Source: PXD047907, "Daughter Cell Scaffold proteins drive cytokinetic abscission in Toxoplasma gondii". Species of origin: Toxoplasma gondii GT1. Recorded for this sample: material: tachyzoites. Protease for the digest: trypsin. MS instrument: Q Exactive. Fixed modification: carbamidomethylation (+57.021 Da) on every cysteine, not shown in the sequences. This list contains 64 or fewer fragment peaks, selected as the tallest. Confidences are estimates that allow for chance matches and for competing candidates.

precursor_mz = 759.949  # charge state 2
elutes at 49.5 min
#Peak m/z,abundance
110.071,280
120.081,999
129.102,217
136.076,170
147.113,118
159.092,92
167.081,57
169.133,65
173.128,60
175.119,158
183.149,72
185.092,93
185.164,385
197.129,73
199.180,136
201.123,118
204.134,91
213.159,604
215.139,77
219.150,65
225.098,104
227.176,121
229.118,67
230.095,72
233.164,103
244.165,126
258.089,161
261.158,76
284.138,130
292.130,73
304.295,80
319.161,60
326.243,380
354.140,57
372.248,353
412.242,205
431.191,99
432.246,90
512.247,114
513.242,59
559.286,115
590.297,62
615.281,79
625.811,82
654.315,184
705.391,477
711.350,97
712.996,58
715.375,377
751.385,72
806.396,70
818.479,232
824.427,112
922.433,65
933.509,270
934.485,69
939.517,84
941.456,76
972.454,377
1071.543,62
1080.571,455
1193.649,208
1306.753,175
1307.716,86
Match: LVLLFDLPGFEKK [firm, 99%]
Formula: C75H119N15O18; Intensity explained: 51%; Cleavages seen: 7 of 12; Taxon: Toxoplasma gondii; Measured neutral mass: 1517.883 Da; Stretches of unproven order: L1-V2, P8-K12
Ion assignments: immonium F = 120.081, y1-H2O = 129.102, y1 = 147.113, a2 = 185.164, int(LL-CO) = 199.180, int(DL-CO) = 201.123, b2 = 213.159, int(LL) = 227.176, int(DL) = 229.118, int(LF-CO) = 233.164, int(LF) = 261.158, b3 = 326.243, int(PGFE) = 431.191, int(PGFEK) = 559.286, y6 = 705.391, y7 = 818.479, y8 = 933.509, y9 = 1080.571, y10 = 1193.649, y11 = 1306.753